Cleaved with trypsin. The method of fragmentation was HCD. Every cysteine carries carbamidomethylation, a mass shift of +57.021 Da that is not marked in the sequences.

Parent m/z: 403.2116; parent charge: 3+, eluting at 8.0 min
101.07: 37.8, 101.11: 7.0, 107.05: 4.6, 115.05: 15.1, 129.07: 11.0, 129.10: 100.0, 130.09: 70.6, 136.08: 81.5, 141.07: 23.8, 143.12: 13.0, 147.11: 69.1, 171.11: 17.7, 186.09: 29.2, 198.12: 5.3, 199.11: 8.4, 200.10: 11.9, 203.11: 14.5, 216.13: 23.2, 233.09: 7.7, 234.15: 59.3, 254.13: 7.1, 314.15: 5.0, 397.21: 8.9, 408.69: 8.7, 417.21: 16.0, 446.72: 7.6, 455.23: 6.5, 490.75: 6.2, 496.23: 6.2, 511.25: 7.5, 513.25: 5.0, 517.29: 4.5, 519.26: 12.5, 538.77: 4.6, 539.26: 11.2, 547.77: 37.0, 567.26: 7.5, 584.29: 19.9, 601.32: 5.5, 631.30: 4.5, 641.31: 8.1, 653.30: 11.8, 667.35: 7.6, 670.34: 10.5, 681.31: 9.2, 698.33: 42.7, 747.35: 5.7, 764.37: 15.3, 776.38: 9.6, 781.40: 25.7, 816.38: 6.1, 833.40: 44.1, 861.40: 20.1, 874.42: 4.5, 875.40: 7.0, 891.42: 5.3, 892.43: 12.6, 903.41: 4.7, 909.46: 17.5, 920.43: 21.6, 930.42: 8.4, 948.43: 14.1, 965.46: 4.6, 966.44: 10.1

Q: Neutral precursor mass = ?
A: 1206.613 Da, calculated as (m/z − 1.00728) × 3.

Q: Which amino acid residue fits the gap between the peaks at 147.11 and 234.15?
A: That is a gap of 87.04, so it matches serine (S) (residue mass 87.03).

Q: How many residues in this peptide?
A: The peptide is 11 residues long.

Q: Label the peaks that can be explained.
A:
147.11 → y1
234.15 → y2
397.21 → y3
199.11 → y3(2+)
511.25 → y4
667.35 → y5
781.40 → y6
909.46 → y7
455.23 → y7(2+)
490.75 → y8(2+)
519.26 → y9(2+)
547.77 → y10(2+)
171.11 → b2
129.10 → y1-H2O
130.09 → y1-NH3
216.13 → y2-H2O
764.37 → y6-NH3
892.43 → y7-NH3
446.72 → y7-NH3(2+)
538.77 → y10-H2O(2+)
539.26 → y10-NH3(2+)
143.12 → a2
115.05 → int(GG)
129.07 → int(GA)
186.09 → int(GGA)
200.10 → int(AQ)
314.15 → int(AQN)
513.25 → int(QNRN)
101.07 → Imm-Q
101.11 → Imm-K
136.08 → Imm-Y

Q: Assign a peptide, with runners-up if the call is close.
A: {"IGGAQNRNYSK": "99%"}

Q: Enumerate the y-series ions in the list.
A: y1, y2, y3, y4, y5, y6, y7, y8, y9 and y10.

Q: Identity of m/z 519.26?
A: Identity of m/z 519.26: y9(2+) - the last 9 residues (GAQNRNYSK), charge 2+.

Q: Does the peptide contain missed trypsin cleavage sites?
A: Yes, 1: after R7.

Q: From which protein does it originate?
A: Macrophage migration inhibitory factor (Mif, P34884), residues 68 to 78.